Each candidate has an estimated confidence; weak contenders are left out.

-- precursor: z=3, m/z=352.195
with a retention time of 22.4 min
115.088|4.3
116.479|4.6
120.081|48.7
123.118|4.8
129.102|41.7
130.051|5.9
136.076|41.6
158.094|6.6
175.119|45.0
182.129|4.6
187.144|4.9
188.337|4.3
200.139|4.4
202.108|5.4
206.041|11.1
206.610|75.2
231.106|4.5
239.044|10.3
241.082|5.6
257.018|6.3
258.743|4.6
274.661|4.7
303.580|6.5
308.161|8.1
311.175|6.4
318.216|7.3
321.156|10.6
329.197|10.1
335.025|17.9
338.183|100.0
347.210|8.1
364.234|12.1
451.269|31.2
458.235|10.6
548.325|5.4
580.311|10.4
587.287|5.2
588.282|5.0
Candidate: KAFQELYR
ID confidence: 99%
Matched intensity: 56%
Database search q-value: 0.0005
Source protein: HTH-type sugar sensing transcriptional regulator TrmBL1 (trmBL1, Q8U4G4)
Species: Pyrococcus furiosus
Precursor neutral mass: 1053.563 Da
Residues the ladder does not order: K1-A2
Assigned peaks:
115.088|4.3 = unassigned
116.479|4.6 = unassigned
120.081|48.7 = immonium F
123.118|4.8 = unassigned
129.102|41.7 = unassigned
130.051|5.9 = unassigned
136.076|41.6 = immonium Y
158.094|6.6 = y1-17
175.119|45.0 = y1
182.129|4.6 = b2-18
187.144|4.9 = unassigned
188.337|4.3 = unassigned
200.139|4.4 = b2
202.108|5.4 = unassigned
206.041|11.1 = unassigned
206.610|75.2 = unassigned
231.106|4.5 = unassigned
239.044|10.3 = unassigned
241.082|5.6 = unassigned
257.018|6.3 = unassigned
258.743|4.6 = unassigned
274.661|4.7 = unassigned
303.580|6.5 = unassigned
308.161|8.1 = unassigned
311.175|6.4 = unassigned
318.216|7.3 = unassigned
321.156|10.6 = y2-17
329.197|10.1 = b3-18
335.025|17.9 = unassigned
338.183|100.0 = y2
347.210|8.1 = b3
364.234|12.1 = unassigned
451.269|31.2 = y3
458.235|10.6 = b4-17
548.325|5.4 = unassigned
580.311|10.4 = y4
587.287|5.2 = b5-17
588.282|5.0 = unassigned

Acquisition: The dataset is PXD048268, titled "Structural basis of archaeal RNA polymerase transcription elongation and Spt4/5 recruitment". Derived from Pyrococcus furiosus. Sample conditions: material: His-tag affinity eluate from cell lysate; genotype: His-tagged rpoD (RNA polymerase subunit D); treatment: pulldown bait: His-tagged RNA polymerase; time: 12 hours growth; medium: half-strength SME with yeast extract, peptone, pyruvate; setting: 95 °C, anaerobic. The enzyme used for digestion was trypsin. For these measurements the instrument was Q Exactive HF.